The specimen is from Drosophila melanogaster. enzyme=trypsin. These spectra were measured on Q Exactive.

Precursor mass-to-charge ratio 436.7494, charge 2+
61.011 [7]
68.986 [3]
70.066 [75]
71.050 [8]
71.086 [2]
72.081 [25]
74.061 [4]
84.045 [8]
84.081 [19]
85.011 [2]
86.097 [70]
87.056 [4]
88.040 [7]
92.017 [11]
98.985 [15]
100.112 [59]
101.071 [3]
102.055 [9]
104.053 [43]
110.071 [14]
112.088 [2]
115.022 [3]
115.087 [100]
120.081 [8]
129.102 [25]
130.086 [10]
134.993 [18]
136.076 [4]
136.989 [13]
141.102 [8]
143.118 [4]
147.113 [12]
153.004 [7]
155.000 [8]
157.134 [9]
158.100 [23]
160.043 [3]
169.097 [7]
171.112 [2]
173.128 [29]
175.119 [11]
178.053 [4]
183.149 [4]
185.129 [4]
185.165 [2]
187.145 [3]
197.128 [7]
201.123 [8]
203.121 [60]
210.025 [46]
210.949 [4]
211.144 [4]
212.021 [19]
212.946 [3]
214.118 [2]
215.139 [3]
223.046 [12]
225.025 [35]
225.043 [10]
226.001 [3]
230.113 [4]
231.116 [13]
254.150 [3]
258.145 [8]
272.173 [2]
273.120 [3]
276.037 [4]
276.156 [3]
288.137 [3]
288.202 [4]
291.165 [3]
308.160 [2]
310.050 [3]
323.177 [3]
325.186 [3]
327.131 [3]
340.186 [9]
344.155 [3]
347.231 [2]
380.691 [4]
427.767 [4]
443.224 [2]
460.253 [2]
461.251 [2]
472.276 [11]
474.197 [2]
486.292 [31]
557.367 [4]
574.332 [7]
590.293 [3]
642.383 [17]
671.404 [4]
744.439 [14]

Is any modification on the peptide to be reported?
None to report.

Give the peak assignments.
70.066 immonium P, 72.081 immonium V, 84.045 immonium E-H2O, 84.081 immonium K-NH3, 86.097 immonium L/I, 102.055 immonium E, 104.053 immonium M, 129.102 y(1)-H2O, 130.086 y(1)-NH3, 147.113 y(1), 203.121 a(2), 231.116 b(2), 254.150 int(GVP), 258.145 y(2)-H2O, 276.156 y(2), 288.137 b(3), 340.186 int(PLE), 486.292 y(4), 642.383 y(6)

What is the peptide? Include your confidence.
1. MVGVPLEK | good

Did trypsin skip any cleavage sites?
The peptide contains none.

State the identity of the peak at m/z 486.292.
m/z 486.292 is due to y(4), that is, the last 4 residues (PLEK), charge 1+.